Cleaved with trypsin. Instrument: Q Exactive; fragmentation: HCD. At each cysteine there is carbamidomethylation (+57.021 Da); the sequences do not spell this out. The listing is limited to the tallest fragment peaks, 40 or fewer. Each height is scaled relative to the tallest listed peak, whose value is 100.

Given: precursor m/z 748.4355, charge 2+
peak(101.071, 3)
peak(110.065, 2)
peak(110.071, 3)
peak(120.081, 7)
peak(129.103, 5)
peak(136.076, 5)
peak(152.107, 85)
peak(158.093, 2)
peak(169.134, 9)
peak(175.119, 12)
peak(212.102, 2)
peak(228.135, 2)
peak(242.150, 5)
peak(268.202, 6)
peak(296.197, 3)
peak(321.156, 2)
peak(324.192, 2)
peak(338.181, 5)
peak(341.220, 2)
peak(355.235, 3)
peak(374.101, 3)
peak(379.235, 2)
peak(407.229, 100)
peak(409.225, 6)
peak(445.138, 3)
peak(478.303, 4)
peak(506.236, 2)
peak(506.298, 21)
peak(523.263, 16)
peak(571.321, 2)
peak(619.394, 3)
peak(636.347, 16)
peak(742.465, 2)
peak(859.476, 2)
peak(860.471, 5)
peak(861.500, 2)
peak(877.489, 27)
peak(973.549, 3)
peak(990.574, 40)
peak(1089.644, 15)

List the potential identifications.
(-17.03)-QVK(+68.03)VLQLINAYR
Estimated probability: 99%
Alternative assignments: none in contention

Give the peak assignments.
immonium Q (101.071), immonium Y (136.076), y1-NH3 (158.093), y1 (175.119), internal IN (228.135), internal LQ (242.150), internal VK(+68.03)-CO (268.202), internal VK(+68.03) (296.197), y2-NH3 (321.156), y2 (338.181), internal VLQ (341.220), internal LQL (355.235), a3 (379.235), b3 (407.229), b8-H2O++ (478.303), y4-NH3 (506.236), b4 (506.298), y4 (523.263), y5 (636.347), y7-NH3 (860.471), y7 (877.489), y8-NH3 (973.549), y8 (990.574), y9 (1089.644)

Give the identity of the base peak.
Identity of m/z 407.229: b3 - the first 3 residues (QVK), charge 1+.

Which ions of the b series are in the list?
b3 and b4.

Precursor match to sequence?
Taking 748.4352 as the calculated m/z, the error equals +0.4 ppm.